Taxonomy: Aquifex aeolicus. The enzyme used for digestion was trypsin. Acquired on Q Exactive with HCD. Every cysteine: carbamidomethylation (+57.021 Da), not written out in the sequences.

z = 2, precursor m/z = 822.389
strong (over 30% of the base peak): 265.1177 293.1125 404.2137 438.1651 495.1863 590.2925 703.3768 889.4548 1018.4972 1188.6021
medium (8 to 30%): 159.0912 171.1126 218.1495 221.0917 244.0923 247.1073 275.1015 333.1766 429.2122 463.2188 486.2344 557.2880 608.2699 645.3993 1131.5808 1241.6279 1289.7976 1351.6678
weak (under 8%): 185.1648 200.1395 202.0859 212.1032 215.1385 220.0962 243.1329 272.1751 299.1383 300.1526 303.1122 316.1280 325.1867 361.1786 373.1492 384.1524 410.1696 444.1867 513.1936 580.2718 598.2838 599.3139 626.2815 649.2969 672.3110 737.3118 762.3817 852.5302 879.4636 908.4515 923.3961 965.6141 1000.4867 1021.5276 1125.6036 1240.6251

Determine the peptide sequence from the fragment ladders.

For the precursor at m/z 822.389 in charge state 2+, the neutral mass is 1642.763 Da.

Take water plus a proton (19.018) as the start and read the y series from the C-terminus:
y2 218.1495: +199.1317 = possibly A + K
y3 333.1766: +115.0271 = D
y4 404.2137: +71.0371 = A
y5 590.2925: +186.0788 = W
y6 703.3768: +113.0843 = L/I
y7 889.4548: +186.0780 = W
y8 1018.4972: +129.0424 = E
y9 1131.5808: +113.0836 = L/I
y10 1188.6021: +57.0213 = G
y11 1351.6678: +163.0657 = Y
The last y ion falls 292.10 short of MH+, which corresponds to possibly E + Y

b series, reading in from the N-terminus, initial value a proton (1.007):
b2 293.1125: +292.1052 = possibly E + Y
b4 513.1936: +220.0811 = possibly G + Y
b5 626.2815: +113.0879 = L/I

That gives (292.1052 Da)YGLEWLWAD(199.1317 Da); these steps do not settle the rest. Leu and Ile weigh the same, so both are written L.

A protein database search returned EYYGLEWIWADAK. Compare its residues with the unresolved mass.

Gap 292.1052 -> EY (292.106)
Gap 199.1317 -> AK (199.132)
The whole peptide comes to 1642.767 Da, against 1642.763 measured.

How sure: 0.99
Interpreted peaks:
159.0912  immonium W
171.1126  int. GL
200.1395  y2-H2O
215.1385  int. LE-CO
218.1495  y2
221.0917  int. YG
243.1329  int. LE
265.1177  a2
275.1015  b2-H2O
293.1125  b2
300.1526  int. GLE
316.1280  int. EW
333.1766  y3
373.1492  int. WAD
384.1524  int. YYG
404.2137  y4
429.2122  int. LEW
438.1651  b3-H2O
444.1867  int. WADA
463.2188  int. YGLE
486.2344  int. GLEW
495.1863  b4-H2O
513.1936  b4
557.2880  y9-H2O^2
590.2925  y5
598.2838  a5
608.2699  b5-H2O
626.2815  b5
703.3768  y6
737.3118  b6-H2O
889.4548  y7
923.3961  b7-H2O
1000.4867  y8-H2O
1018.4972  y8
1131.5808  y9
1188.6021  y10
1351.6678  y11